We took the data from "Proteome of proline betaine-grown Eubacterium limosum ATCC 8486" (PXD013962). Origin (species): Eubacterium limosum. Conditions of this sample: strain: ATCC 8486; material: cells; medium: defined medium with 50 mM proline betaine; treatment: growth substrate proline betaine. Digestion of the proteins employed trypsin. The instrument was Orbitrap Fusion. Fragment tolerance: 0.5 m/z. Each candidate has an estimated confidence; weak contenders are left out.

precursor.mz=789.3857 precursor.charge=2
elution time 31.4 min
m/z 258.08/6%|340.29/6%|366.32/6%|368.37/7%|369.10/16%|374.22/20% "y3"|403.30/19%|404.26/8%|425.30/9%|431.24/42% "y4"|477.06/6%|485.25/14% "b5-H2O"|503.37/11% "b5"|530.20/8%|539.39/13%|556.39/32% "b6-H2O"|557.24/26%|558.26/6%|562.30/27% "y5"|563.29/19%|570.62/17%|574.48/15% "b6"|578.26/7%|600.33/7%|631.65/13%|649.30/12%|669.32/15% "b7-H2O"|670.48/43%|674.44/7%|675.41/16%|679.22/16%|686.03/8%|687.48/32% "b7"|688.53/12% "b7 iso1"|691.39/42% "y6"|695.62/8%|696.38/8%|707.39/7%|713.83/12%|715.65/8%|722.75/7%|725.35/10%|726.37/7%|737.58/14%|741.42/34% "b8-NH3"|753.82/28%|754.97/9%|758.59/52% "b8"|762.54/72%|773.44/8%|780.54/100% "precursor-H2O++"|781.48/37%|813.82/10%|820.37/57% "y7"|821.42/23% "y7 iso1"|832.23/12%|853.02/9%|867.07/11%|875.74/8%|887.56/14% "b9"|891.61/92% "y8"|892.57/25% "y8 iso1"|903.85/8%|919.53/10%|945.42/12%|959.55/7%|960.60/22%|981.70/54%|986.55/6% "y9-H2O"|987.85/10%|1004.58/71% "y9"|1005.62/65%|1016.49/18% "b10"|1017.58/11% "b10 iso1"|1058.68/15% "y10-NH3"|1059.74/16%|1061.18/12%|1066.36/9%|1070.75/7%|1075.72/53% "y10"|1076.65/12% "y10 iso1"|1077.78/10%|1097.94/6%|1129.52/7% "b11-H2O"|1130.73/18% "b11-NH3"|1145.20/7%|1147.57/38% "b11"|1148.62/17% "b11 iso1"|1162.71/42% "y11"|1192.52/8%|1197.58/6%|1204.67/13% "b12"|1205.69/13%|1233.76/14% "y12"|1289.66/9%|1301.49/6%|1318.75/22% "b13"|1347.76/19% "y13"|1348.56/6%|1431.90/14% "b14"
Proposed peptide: VMNASALAEEMGNLK (0.99)
Mods: none
Elemental formula: C65H112N18O23S2
Theoretical neutral mass: 1576.7589 Da
Precursor error: -1.3 ppm
Bond coverage: 13 of 14
Order not shown by the fragments: V1-M2